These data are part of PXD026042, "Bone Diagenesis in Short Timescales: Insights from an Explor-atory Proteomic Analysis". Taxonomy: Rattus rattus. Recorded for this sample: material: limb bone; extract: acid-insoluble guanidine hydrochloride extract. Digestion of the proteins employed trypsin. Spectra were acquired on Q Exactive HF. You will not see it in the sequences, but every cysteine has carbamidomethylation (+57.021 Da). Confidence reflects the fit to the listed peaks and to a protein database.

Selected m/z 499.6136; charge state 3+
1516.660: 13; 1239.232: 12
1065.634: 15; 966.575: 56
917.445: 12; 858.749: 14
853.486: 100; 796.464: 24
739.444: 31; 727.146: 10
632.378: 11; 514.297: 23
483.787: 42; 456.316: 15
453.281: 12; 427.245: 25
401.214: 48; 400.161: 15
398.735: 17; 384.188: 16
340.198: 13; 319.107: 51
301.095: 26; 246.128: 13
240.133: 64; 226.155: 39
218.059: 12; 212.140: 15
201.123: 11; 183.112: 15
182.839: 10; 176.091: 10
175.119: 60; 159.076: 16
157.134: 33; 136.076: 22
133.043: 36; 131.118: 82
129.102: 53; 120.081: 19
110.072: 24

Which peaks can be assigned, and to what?
133.043 is C(cam) immonium, 159.076 is GT internal, 175.119 is y1+, 183.112 is TV-H2O internal, 201.123 is TV internal, 218.059 is CG internal, 226.155 is PK internal, 246.128 is a2+, 301.095 is CGT-H2O internal, 319.107 is CGT internal, 340.198 is GGPK internal, 384.188 is y3-NH3+, 398.735 is y7++, 401.214 is y3+, 427.245 is y8++, 483.787 is y9++, 514.297 is y4+, 739.444 is y6+, 796.464 is y7+, 853.486 is y8+, 966.575 is y9+, 1065.634 is y10+

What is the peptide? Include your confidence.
{"LCGTVLGGPKLPER": "99%"}

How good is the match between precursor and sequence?
Calc. m/z 499.6133, error +0.6 ppm.